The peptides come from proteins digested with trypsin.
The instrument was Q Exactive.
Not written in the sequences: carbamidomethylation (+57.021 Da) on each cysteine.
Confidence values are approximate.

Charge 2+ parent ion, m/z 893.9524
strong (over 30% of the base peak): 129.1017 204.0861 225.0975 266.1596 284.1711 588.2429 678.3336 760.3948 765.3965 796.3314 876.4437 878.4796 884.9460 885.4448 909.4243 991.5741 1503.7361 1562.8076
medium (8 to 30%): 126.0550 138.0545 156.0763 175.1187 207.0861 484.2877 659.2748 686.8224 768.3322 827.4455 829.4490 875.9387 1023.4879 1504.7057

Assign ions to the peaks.
y2 +HK 284.1711 | y4 +SL 484.2877 | y7 +GSH 765.3965 | y8 +L 878.4796 | y9 +I 991.5741 | y14 1562.8076 | b2 +HS 225.0975 | b5 +TFD 588.2429 | b6 +A 659.2748 | b7 +H 796.3314 | b8 +I 909.4243 | b14 1503.7361 | y1-H2O 129.1017 | y2-H2O 266.1596 | b2-H2O 207.0861 | b13-H2O^2 686.8224 | parent-H2O^2 884.9460 | parent-NH3^2 885.4448

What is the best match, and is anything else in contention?
1. HSTFDAHILGSHSLHK (very high, 99%)

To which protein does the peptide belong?
Thiaminase-2/PQQC domain-containing protein (DPMN_125119, A0A9D4GTD5), residues 9 to 24.

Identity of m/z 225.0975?
The ion b2 gives the peak at m/z 225.0975; it corresponds to the first 2 residues (HS), charge 1+.